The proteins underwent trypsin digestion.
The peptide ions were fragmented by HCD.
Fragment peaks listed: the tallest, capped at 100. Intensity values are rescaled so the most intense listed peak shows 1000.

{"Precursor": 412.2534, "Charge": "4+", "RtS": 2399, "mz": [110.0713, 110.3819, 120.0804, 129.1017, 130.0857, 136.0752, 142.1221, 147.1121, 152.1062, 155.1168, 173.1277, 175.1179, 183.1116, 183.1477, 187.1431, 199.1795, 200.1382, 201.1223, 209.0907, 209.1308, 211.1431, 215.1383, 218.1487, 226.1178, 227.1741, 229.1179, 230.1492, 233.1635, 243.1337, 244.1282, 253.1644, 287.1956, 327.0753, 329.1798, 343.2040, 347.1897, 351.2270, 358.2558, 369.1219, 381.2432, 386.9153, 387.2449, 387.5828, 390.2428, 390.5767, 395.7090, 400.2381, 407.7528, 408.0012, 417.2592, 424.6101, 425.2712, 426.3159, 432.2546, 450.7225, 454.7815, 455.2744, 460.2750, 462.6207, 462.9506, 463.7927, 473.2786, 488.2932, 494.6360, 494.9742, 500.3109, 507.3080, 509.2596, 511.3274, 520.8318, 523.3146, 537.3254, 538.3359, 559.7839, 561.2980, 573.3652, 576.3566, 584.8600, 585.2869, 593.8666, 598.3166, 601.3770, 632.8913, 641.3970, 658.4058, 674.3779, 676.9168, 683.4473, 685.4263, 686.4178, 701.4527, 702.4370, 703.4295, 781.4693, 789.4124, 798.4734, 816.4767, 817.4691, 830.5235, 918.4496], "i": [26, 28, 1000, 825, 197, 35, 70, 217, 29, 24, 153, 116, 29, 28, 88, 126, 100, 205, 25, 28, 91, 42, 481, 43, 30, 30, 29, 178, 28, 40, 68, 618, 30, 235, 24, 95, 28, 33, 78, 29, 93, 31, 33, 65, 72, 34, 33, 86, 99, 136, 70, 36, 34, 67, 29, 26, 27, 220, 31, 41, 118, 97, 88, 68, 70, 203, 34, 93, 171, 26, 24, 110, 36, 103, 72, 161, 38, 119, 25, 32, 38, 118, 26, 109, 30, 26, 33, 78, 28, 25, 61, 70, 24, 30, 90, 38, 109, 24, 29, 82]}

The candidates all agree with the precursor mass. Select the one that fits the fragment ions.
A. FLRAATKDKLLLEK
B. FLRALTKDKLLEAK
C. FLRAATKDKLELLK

Which one? B, FLRALTKDKLLEAK.

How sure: 0.99
Matched peaks: Imm-F 120.0804 | y1-H2O 129.1017 | y1-NH3 130.0857 | y1 147.1121 | int LT-CO 187.1431 | int LL-CO 199.1795 | y2-H2O 200.1382 | y2-NH3 201.1223 | b3++ 209.1308 | int LT 215.1383 | y2 218.1487 | int LL 227.1741 | int TK 230.1492 | a2 233.1635 | int LE 243.1337 | int KD 244.1282 | y3-H2O 329.1798 | b6-NH3++ 343.2040 | y3 347.1897 | y6++ 351.2270 | b3-NH3 400.2381 | precursor-H2O++++ 407.7528 | precursor-NH3++++ 408.0012 | b3 417.2592 | y4 460.2750 | y12+++ 462.6207 | y12+++ 13C 462.9506 | y8-H2O++ 463.7927 | b8++ 473.2786 | b4 488.2932 | y13+++ 500.3109 | y9++ 523.3146 | b9++ 537.3254 | y5 573.3652 | b10-H2O++ 584.8600 | b10++ 593.8666 | b5 601.3770 | b11-H2O++ 641.3970 | y6-H2O 683.4473 | y6 701.4527 | b6 702.4370 | y7-H2O 798.4734 | y7 816.4767 | b7 830.5235